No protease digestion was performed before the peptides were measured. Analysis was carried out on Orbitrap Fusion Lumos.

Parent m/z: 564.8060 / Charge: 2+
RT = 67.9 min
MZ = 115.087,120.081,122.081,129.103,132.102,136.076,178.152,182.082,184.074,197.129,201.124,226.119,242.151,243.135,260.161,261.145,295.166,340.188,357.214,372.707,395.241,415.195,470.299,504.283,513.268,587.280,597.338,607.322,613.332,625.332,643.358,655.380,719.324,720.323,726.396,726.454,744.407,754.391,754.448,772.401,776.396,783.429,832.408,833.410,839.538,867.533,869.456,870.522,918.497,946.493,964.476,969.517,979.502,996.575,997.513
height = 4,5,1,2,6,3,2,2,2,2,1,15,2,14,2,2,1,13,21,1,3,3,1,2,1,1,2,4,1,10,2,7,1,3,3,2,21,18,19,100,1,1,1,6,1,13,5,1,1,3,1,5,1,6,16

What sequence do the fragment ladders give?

Precursor at m/z 564.8060 and 2+, hence neutral mass 1127.597 Da.

y series, read from the C-terminus, starting from water plus a proton (19.018):
y1 132.102: +113.084 = L/I
y2 260.161: +128.059 = Q
y3 357.214: +97.053 = P
y4 504.283: +147.069 = F
y(n) 870.522: +366.239 = unidentified residues
Subtracting the last y ion from MH+: 258.08 = maybe E + E

Take a proton (1.007) as the start and read the b series from the N-terminus:
b(n) 415.195: +414.188 = unidentified residues
b(n) 625.332: +210.137 = possibly L/I + P
b(n) 772.401: +147.069 = F
b(n) 869.456: +97.055 = P
b(n) 997.513: +128.057 = Q
Whole peptide (MH+, less water) minus the last b ion: 113.08 = L/I

Given the precursor mass, the b ion at 415.195 and the y ion at 870.522 break bonds that are 156.10 apart: R

The steps fix [258.08 Da]R[210.137 Da]FPQL, where a mass stands for residues that they leave open. L = Leu or Ile.

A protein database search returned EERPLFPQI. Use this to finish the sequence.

258.08 Da is EE, whose residues add up to 258.085.
210.137 Da is PL, whose residues add up to 210.137.
Peptide mass: 1127.598 Da (calculated).

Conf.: very high
Peaks accounted for:
| m/z | ion |
|---|---|
| 120.081 | immonium F |
| 132.102 | y1+ |
| 226.119 | int. PQ |
| 242.151 | y2-H2O+ |
| 243.135 | y2-NH3+ |
| 260.161 | y2+ |
| 340.188 | y3-NH3+ |
| 357.214 | y3+ |
| 415.195 | b3+ |
| 504.283 | y4+ |
| 597.338 | a5+ |
| 607.322 | b5-H2O+ |
| 625.332 | b5+ |
| 744.407 | a6+ |
| 754.391 | b6-H2O+ |
| 772.401 | b6+ |
| 869.456 | b7+ |
| 870.522 | y7+ |
| 969.517 | a8+ |
| 979.502 | b8-H2O+ |
| 997.513 | b8+ |